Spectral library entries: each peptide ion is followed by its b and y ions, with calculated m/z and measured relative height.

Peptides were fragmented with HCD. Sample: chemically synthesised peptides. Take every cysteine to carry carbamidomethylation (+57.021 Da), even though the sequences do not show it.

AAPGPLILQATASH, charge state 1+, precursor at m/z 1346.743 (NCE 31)
156.077	100 y1+
243.109	150 y2+
314.146	60 y3+
415.194	110 y4+
486.231	180 y5+
507.293	110 b6+
614.289	260 y6+
620.377	330 b7+
727.373	430 y7+
733.461	240 b8+
840.457	120 y8+
861.519	310 b9+
932.556	220 b10+
1033.604	160 b11+
1050.594	140 y10+
1104.641	150 b12+
1107.616	90 y11+
1191.673	100 b13+
1204.668	999 y12+

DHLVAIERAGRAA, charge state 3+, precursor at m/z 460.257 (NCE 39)
161.092	30 y2+
253.093	999 b2+
301.180	120 y6++
365.701	20 y7++
366.177	160 b3+
374.215	60 y4+
422.243	150 y8++
445.252	120 y5+
457.762	270 y9++
465.246	20 b4+
507.296	689 y10++
536.283	40 b5+
563.838	879 y11++
730.395	10 y7+
914.517	10 y9+

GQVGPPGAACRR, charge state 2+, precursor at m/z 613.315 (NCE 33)
175.119	380 y1+
186.087	999 b2+
285.156	160 b3+
342.177	100 b4+
394.203	70 y7++
442.730	619 y8++
471.240	809 y9++
520.775	589 y10++
584.804	70 y11++
633.325	60 y5+
787.399	130 y7+
884.452	240 y8+
941.473	250 y9+
1051.510	200 b11+

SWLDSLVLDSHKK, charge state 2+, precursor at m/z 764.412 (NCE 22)
147.113	240 y1+
274.119	999 b2+
275.208	111 y2+
387.203	222 b3+
412.267	74 y3+
499.299	462 y4+
502.230	259 b4+
513.801	74 y9++
571.314	55 y10++
589.262	111 b5+
614.326	389 y5+
627.856	759 y11++
691.359	111 b12++
702.346	240 b6+
720.896	130 y12++
727.410	629 y6+
801.414	259 b7+
826.478	703 y7+
914.498	92 b8+
939.562	204 y8+
1026.594	426 y9+
1029.525	185 b9+
1141.621	666 y10+
1253.616	74 b11+
1254.705	537 y11+
1381.711	166 b12+

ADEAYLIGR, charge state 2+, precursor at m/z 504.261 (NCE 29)
175.119	100 y1+
187.071	490 b2+
232.140	350 y2+
311.190	10 y5++
316.114	360 b3+
345.224	360 y3+
387.151	150 b4+
411.229	30 y7++
458.309	649 y4+
550.214	40 b5+
621.372	999 y5+
663.298	20 b6+
692.409	659 y6+
821.452	390 y7+
936.479	90 y8+

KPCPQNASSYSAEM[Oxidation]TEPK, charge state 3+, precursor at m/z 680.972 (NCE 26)
147.113	30 y1+
226.155	100 b2+
244.166	480 y2+
363.174	200 b6++
373.208	60 y3+
375.671	40 y6++
386.186	100 b3+
398.692	300 b7++
411.189	100 y7++
442.208	130 b8++
454.705	170 y8++
474.256	80 y4+
485.724	70 b9++
536.237	200 y9++
567.256	100 b10++
579.753	70 y10++
610.772	150 b11++
611.297	150 b5+
621.291	150 y5+
623.269	50 y11++
646.290	50 b12++
710.812	40 b13++
725.340	210 b6+
750.334	420 y6+
784.329	10 b14++
796.377	240 b7+
821.371	539 y7+
834.853	30 b15++
883.409	230 b8+
899.375	90 b16++
908.403	999 y8+
970.441	330 b9+
1071.466	340 y9+
1133.504	120 b10+
1158.498	250 y10+
1220.536	30 b11+
1245.530	150 y11+
1291.574	30 b12+

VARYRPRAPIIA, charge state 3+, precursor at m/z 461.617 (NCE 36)
171.113	32 b2+
203.139	177 y2+
323.693	161 b5++
327.214	64 b3+
450.270	193 b7++
485.788	81 b8++
528.819	32 y9++
534.315	419 b9++
590.857	999 b10++
642.388	32 y11++
646.378	16 b5+
647.399	64 b11++
737.467	97 y7+
743.431	16 b6+

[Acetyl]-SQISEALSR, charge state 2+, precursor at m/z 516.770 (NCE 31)
175.119	50 y1+
258.108	160 b2+
262.151	100 y2+
331.677	10 y6++
371.193	120 b3+
375.235	80 y3+
446.272	170 y4+
458.225	40 b4+
575.315	180 y5+
658.304	10 b6+
662.347	999 y6+
775.431	360 y7+
903.489	10 y8+

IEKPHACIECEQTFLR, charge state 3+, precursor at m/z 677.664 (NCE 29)
175.119	599 y1+
243.134	599 b2+
288.203	200 y2+
418.708	500 b7++
435.271	400 y3+
475.250	100 b8++
477.229	100 y7++
536.319	799 y4+
539.771	300 b9++
605.341	200 b5+
619.786	200 b10++
664.378	999 y5+
676.378	200 b6+
782.356	500 y12++
793.420	599 y6+
798.861	200 b13++
830.882	899 y13++
836.408	500 b7+
894.930	899 y14++
949.492	200 b8+
953.451	899 y7+
959.451	500 y15++
1078.535	200 b9+
1082.494	699 y8+
1195.578	200 y9+
1355.608	300 y10+
1426.645	100 y11+

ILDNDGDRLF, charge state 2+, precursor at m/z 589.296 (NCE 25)
166.086	120 y1+
227.175	250 b2+
279.170	20 y2+
342.202	70 b3+
435.271	40 y3+
450.215	20 b8++
456.245	10 b4+
476.212	20 y8++
506.757	40 b9++
532.754	110 y9++
550.298	20 y4+
571.272	40 b5+
607.320	190 y5+
722.347	100 y6+
743.321	10 b7+
836.390	210 y7+
899.422	60 b8+
951.417	999 y8+
1012.506	30 b9+
1064.501	260 y9+

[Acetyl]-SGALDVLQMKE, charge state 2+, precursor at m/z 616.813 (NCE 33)
148.060	130 y1+
187.071	260 b2+
258.108	999 b3+
276.155	340 y2+
371.193	280 b4+
407.196	250 y3+
486.219	270 b5+
535.254	160 y4+
585.288	140 b6+
648.339	250 y5+
698.372	40 b7+
747.407	180 y6+
862.434	370 y7+
975.518	200 y8+

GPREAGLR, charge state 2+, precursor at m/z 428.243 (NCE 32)
155.081	120 b2+
175.119	999 y1+
311.183	80 b3+
345.224	130 y3+
351.206	30 y6++
399.733	80 y7++
416.262	390 y4+
440.225	110 b4+
511.262	80 b5+
545.304	549 y5+
568.284	440 b6+
681.368	400 b7+

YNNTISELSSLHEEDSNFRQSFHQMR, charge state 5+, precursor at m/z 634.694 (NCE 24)
175.119	29 y1+
278.114	391 b2+
286.142	29 y4++
392.156	58 b3+
479.898	87 y11+++
493.204	101 b4+
606.288	29 b5+
649.955	174 y15+++
687.650	29 y16+++
716.661	43 y17+++
719.344	145 y11++
745.671	319 y18+++
746.342	290 b19+++
776.857	14 y12++
783.366	391 y19+++
809.373	29 b14++
826.380	232 y20+++
855.391	999 y21+++
893.086	261 y22+++
905.900	58 y14++
926.768	87 y23+++
974.429	43 y15++
1030.971	14 y16++
1074.487	14 y17++
1118.003	29 y18++